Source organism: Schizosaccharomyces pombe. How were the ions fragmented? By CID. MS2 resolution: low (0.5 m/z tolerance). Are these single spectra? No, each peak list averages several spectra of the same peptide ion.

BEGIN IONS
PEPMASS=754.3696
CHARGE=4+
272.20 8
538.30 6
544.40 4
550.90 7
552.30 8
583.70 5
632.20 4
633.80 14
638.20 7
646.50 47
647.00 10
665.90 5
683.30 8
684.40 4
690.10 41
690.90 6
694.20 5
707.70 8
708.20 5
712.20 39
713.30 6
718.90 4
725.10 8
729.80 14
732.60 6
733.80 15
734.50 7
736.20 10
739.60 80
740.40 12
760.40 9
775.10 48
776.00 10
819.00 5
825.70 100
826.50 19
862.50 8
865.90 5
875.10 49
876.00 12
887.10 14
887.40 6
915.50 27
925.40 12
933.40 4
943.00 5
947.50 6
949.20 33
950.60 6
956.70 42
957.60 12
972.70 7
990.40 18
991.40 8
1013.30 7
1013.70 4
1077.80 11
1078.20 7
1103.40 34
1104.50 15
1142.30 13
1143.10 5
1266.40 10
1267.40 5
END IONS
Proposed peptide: VAADM[+15.9949]DLEEIYVTAVSGFHELAVHEPR
Estimated confidence: 99%
Intensity explained: 69%
Bonds covered: 18 of 26
Organism: Schizosaccharomyces pombe
Order not shown by the fragments: V1-A2, M5-L7, G17-F18, E20-L21, A22-V23, H24-E25, P26-R27
Fragment annotation: y2 = 272.20; y4 = 538.30; y9 2+ = 544.40; b11 2+ = 633.80; y11 2+ = 646.50; y12 2+ = 690.10; y6 = 708.20; b13 2+ = 733.80; y13 2+ = 739.60; b14-H2O 2+ = 760.40; y14 2+ = 775.10; b15 2+ = 819.00; y15 2+ = 825.70; b16 2+ = 862.50; y16 2+ = 875.10; y23 3+ = 887.10; y24 3+ = 925.40; y8-NH3 = 933.40; y25 3+ = 949.20; y8 = 950.60; y17 2+ = 956.70; b9 = 990.40; b9 13C = 991.40; y18 2+ = 1013.30; y19 2+ = 1077.80; b10 = 1103.40; b10 13C = 1104.50; y20 2+ = 1142.30; b11 = 1266.40; b11 13C = 1267.40